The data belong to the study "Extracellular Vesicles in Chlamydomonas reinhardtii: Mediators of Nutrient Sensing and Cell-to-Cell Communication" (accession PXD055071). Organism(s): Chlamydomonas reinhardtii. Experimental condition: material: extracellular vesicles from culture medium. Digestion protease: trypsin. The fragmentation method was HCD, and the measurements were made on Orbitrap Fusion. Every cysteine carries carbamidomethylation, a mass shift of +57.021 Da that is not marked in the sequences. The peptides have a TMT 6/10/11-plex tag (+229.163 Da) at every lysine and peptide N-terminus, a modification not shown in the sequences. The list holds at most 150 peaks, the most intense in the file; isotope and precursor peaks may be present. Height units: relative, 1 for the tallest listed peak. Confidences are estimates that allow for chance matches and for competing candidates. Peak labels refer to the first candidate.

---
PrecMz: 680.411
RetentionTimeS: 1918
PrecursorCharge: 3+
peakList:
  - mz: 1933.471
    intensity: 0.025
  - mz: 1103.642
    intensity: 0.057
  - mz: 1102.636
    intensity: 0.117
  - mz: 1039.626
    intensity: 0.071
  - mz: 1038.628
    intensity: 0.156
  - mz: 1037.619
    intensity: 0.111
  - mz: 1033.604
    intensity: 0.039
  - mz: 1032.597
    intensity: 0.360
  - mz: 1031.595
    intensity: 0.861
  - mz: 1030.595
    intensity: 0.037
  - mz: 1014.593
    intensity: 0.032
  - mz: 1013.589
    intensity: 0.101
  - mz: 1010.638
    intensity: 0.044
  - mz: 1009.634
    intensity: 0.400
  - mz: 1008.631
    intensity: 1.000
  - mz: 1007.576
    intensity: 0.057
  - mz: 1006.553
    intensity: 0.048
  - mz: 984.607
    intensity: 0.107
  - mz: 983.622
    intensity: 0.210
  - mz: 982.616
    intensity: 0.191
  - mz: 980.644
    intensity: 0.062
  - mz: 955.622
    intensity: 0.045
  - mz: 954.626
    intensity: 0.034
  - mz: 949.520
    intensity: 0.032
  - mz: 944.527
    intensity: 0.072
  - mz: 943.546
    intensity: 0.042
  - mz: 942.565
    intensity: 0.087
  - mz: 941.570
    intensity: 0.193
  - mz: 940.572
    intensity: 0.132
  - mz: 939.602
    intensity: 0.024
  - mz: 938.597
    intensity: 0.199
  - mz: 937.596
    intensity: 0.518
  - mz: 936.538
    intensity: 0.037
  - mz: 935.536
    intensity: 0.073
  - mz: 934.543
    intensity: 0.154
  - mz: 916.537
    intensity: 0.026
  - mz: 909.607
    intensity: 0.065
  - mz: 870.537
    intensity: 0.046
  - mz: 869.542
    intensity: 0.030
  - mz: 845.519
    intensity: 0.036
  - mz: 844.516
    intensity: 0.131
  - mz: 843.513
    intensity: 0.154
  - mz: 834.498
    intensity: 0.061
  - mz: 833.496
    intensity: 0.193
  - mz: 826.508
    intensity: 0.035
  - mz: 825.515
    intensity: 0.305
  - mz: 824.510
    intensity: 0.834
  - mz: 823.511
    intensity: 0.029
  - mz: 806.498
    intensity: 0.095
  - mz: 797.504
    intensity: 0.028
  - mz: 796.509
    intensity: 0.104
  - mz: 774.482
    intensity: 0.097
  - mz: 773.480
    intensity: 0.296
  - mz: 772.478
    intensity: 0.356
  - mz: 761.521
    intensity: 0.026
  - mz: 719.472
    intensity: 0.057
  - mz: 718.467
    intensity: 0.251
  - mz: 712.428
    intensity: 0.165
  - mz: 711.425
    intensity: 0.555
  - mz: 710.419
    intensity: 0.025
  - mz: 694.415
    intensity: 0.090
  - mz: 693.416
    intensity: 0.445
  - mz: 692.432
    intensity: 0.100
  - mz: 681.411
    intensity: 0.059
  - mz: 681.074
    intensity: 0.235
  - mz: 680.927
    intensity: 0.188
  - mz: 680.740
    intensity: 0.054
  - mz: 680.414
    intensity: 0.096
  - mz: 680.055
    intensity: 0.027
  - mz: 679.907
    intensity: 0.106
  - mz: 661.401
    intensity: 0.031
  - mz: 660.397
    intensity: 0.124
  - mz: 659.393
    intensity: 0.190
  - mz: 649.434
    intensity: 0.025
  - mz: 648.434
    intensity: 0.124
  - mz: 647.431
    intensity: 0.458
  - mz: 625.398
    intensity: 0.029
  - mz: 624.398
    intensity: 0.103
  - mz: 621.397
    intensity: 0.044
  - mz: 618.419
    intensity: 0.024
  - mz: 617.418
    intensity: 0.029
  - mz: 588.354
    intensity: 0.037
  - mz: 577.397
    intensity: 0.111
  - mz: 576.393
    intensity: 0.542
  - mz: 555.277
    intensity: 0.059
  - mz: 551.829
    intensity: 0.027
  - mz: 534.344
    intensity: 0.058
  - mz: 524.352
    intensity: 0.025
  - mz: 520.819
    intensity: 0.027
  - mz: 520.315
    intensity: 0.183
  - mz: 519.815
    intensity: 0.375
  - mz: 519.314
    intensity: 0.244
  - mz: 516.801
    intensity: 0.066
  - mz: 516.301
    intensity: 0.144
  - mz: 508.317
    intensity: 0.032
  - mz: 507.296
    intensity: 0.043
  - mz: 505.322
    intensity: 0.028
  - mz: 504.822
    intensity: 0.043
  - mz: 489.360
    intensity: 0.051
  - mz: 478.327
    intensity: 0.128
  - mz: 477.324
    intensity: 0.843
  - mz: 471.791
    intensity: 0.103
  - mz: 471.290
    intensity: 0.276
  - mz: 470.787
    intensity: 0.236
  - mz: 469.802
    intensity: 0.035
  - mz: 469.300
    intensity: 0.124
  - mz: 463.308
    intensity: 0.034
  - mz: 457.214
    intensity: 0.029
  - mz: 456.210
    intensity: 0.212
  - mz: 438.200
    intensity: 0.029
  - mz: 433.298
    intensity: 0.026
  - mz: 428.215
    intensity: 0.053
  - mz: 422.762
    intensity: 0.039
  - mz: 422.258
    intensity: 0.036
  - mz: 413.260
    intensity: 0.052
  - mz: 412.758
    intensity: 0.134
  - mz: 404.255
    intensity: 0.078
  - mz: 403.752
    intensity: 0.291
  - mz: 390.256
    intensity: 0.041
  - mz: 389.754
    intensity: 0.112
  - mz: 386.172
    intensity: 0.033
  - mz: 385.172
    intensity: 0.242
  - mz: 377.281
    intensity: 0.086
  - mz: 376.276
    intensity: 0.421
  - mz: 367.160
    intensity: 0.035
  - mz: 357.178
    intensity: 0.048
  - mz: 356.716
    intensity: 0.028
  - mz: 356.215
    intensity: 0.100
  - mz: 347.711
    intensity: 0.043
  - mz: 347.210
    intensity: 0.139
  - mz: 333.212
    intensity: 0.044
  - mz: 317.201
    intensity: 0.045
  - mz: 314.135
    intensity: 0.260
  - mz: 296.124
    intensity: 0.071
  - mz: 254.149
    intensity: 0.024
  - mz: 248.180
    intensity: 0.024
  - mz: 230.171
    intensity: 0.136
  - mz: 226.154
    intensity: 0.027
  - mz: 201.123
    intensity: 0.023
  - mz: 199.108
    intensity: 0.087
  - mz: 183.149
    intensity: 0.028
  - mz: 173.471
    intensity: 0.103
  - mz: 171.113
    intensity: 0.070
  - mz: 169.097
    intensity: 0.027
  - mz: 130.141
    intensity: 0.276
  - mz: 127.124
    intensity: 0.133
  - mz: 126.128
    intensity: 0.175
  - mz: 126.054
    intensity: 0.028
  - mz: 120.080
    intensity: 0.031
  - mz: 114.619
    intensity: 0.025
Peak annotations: 126.128 reporter ion; 127.124 reporter ion; 130.141 reporter ion; 169.097 int. AP; 171.113 int. AV; 199.108 int. PT; 201.123 int. LS; 230.171 tag ion; 296.124 int. PTD-H2O; 314.135 int. PTD; 317.201 b1; 357.178 int. DAAV; 376.276 y1; 377.281 y1 iso1; 385.172 int. APTD; 456.210 int. PTDAA; 457.214 int. PTDAA iso1; 477.324 y2; 478.327 y2 iso1; 507.296 y8-H2O²⁺; 508.317 int. PPLSL; 516.301 y8²⁺; 516.801 y8²⁺ iso1; 555.277 int. PTDAAV; 576.393 y3; 577.397 y3 iso1; 621.397 int. PPLSLL; 624.398 b4; 625.398 b4 iso1; 647.431 y4; 648.434 y4 iso1; 649.434 y4 iso2; 680.414 precursor³⁺; 693.416 b5-H2O; 694.415 b5-H2O iso1; 711.425 b5; 712.428 b5 iso1; 718.467 y5; 719.472 y5 iso1; 806.498 b6-H2O; 824.510 b6; 825.515 b6 iso1; 833.496 y6; 834.498 y6 iso1; 916.537 y7-H2O; 934.543 y7; 937.596 b7; 938.597 b7 iso1; 939.602 b7 iso2; 1008.631 b8; 1009.634 b8 iso1; 1010.638 b8 iso2; 1013.589 y8-H2O; 1014.593 y8-H2O iso1; 1031.595 y8; 1032.597 y8 iso1; 1033.604 y8 iso2; 1102.636 y9; 1103.642 y9 iso1
Potential peptides:
* SPPLSLLAPTDAAVTK, confident
Molecular formula: C87[13C]8H161N19[15N]2O27
Calculated monoisotopic mass: 2038.2080 Da
Share of listed intensity explained: 60%
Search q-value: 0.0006
Taxon: Chlamydomonas reinhardtii
Stretches of unproven order: P2-L4